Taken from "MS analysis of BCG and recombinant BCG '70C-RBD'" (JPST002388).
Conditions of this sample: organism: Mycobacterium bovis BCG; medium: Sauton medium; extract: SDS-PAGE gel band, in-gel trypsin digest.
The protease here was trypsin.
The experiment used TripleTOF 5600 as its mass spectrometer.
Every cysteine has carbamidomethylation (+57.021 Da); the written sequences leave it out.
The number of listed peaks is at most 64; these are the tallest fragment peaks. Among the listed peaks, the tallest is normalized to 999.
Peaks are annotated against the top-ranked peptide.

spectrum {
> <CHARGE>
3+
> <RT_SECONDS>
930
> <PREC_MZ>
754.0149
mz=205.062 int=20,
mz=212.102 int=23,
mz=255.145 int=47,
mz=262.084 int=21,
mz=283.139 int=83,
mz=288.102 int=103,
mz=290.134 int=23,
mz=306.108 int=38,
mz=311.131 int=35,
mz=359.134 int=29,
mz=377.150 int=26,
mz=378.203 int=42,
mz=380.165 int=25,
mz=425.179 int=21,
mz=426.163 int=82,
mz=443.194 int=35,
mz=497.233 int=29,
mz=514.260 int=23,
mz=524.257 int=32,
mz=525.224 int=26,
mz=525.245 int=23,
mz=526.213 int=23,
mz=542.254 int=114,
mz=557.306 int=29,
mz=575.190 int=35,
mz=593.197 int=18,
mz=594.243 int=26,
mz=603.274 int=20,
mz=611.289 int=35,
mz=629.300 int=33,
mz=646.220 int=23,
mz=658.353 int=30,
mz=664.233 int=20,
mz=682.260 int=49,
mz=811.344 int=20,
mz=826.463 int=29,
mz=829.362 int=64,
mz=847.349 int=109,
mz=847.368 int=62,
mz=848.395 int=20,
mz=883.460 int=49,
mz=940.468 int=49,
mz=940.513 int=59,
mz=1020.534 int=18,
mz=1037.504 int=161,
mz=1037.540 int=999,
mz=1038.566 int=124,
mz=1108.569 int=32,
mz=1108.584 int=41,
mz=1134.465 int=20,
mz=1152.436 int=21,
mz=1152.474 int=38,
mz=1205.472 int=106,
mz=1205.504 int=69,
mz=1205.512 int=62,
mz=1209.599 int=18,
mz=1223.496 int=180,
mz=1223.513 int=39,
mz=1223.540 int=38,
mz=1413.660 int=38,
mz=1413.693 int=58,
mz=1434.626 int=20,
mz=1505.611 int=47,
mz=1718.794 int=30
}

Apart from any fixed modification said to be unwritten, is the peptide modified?
Yes, the peptide has dioxidation on W7 and oxidation on M9.

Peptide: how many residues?
22 residues in total.

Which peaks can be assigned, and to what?
y5 at 557.31, y6 at 658.35, y7^2 at 378.20, y9 at 883.46, y10 at 940.47, y11 at 1037.54, y12 at 1108.57, y13 at 1209.60, y15 at 1413.69, y17 at 1718.79, b4 at 443.19, b5 at 542.25, b6 at 629.30, b7 at 847.35, b10 at 1152.47, b11 at 1223.50, b15 at 1505.61, b3-NH3 at 311.13, b4-H2O at 425.18, b4-NH3 at 426.16, b5-NH3 at 525.22, b6-H2O at 611.29, b7-H2O at 829.36, b10-H2O at 1134.47, b11-H2O at 1205.50, a5 at 514.26, int. GM[Oxidation] at 205.06, int. PGG at 212.10, int. APGG at 283.14, int. SW[Dioxidation] at 306.11, int. GM[Oxidation]TA at 377.15

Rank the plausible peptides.
QAQDVSW[Dioxidation]GM[Oxidation]TAPGGAPTPVADR
Certainty: highly likely, 90%
Also possible: none close

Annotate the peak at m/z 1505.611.
Ion: b15. m/z: 1505.611. Corresponds to the first 15 residues (QAQDVSWGMTAPGGA), charge 1+.